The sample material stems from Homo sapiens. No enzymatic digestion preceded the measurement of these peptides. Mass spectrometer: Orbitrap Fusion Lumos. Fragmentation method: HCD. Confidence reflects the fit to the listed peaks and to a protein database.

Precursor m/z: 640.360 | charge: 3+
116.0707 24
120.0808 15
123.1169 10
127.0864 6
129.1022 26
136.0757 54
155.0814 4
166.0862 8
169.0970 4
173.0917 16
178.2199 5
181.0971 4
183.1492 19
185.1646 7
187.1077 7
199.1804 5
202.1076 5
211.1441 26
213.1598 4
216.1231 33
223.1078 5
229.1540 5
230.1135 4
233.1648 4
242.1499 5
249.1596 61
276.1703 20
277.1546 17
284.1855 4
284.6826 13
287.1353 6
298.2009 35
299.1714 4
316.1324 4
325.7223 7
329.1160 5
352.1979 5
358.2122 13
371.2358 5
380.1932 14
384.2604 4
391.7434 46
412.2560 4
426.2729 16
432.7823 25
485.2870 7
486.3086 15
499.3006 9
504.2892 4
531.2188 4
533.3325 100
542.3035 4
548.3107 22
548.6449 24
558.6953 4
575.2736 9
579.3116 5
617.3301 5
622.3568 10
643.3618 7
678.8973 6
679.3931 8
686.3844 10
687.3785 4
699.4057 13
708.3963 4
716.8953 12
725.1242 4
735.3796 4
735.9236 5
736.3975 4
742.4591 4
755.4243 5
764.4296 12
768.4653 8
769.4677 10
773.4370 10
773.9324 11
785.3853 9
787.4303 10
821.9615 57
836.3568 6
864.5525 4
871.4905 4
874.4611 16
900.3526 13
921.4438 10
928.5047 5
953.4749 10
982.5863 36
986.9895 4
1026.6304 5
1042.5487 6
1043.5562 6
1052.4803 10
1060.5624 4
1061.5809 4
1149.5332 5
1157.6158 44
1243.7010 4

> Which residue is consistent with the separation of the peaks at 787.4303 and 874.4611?
Delta = 87.0308; match: serine (S) (residue mass 87.0320).

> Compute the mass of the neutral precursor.
M = (m/z − 1.00728) × 3 = 1918.058 Da.

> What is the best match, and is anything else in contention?
* YLPLFKPSVSTSKAIGGGP [99%]

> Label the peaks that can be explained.
116.0707,y1
120.0808,F immonium
136.0757,Y immonium
155.0814,y2-H2O
173.0917,y2
230.1135,y3
242.1499,int. AIG
249.1596,a2
277.1546,b2
287.1353,y4
299.1714,int. AIGG
358.2122,int. PLF
412.2560,int. KPSV
486.3086,int. PLFK
548.3107,y17+++
548.6449,y17+++ iso1
579.3116,y13++
643.3618,y14++
686.3844,y8
716.8953,y15++
764.4296,y16-H2O++
773.4370,y16++
773.9324,y16++ iso1
787.4303,y9
821.9615,y17++
874.4611,y10
1042.5487,y12-H2O
1043.5562,y12-H2O iso1
1060.5624,y12
1157.6158,y13